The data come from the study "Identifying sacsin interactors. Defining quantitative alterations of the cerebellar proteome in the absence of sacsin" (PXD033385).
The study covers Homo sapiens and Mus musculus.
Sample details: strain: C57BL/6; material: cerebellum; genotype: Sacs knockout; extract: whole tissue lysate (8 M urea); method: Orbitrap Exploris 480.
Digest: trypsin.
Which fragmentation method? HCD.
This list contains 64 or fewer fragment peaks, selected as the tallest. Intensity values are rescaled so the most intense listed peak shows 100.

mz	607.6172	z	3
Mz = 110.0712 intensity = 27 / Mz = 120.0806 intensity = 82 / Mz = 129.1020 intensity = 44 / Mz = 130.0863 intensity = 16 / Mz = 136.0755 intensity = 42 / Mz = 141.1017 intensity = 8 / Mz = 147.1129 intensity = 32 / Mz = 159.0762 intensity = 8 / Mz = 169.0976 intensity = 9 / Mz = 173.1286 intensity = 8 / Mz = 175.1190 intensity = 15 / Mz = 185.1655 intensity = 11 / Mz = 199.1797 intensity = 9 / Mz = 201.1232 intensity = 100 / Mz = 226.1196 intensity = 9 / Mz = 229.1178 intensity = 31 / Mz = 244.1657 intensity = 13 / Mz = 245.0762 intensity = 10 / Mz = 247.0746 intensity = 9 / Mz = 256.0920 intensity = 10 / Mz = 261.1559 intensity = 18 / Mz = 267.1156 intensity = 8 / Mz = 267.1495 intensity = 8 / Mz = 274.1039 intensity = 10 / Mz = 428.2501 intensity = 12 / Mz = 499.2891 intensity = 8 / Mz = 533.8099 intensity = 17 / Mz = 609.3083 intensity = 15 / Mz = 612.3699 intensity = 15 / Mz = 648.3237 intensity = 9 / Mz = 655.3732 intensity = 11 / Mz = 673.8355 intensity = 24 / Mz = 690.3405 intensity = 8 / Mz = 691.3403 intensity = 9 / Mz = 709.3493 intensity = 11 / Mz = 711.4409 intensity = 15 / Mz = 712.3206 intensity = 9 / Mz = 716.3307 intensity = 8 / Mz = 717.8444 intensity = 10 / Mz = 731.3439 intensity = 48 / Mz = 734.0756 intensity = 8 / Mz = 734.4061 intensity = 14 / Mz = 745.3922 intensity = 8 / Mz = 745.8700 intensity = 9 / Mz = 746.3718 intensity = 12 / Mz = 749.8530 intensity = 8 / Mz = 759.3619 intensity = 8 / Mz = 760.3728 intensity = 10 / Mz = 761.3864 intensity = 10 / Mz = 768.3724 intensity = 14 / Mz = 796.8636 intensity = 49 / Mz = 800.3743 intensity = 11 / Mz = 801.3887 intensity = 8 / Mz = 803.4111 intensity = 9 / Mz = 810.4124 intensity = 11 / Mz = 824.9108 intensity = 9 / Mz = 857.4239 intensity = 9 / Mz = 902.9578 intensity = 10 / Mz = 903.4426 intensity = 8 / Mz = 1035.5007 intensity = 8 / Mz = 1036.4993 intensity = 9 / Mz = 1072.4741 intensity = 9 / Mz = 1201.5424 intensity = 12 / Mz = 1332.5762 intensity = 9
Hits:
* DLMDEGTDARDVLENK 0.90
Molecular formula: C73H121N21O31S; Theoretical neutral mass: 1819.8258 Da; Explained intensity: 39%; Bonds covered: 7 of 15; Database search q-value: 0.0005; Precursor neutral mass: 1819.830 Da; Residues whose order the peaks leave open: D1-L2, G6-L13
Ions assigned: 147.11 [y1] | 261.16 [y2] | 609.31 [y11^2+] | 673.84 [y12^2+] | 731.34 [y13^2+] | 796.86 [y14^2+] | 229.12 [b2] | 716.33 [b13^2+] | 129.10 [y1-H2O] | 130.09 [y1-NH3] | 201.12 [a2] | 256.09 [int GTD-H2O] | 274.10 [int GTD]